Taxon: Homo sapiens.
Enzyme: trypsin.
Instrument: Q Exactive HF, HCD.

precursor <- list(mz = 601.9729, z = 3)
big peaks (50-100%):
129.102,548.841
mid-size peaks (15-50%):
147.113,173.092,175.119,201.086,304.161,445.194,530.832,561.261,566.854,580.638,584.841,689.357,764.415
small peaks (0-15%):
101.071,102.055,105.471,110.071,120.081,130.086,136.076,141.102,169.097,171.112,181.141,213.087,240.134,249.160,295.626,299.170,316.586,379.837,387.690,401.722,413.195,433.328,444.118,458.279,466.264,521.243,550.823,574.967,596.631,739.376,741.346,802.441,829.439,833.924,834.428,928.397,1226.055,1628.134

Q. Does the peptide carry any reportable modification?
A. Yes, list oxidation on M1.

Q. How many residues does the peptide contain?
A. The peptide has 14 residues.

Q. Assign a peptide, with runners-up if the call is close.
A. M[Oxidation]ENDRVQLLKEQER (secure, 99%)

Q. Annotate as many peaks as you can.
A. 175.119: y1, 304.161: y2, 561.261: y4, 689.357: y5, 802.441: y6, 401.722: y6++, 764.415: y12++, 445.194: b7++, 213.087: b2-CH4SO, 580.638: parent-CH4SO+++, 101.071: Q immonium, 102.055: E immonium

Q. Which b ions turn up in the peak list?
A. b7.

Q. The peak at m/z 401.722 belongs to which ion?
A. The peak at m/z 401.722 is assigned to y6++, which represents the last 6 residues (LKEQER), charge 2+.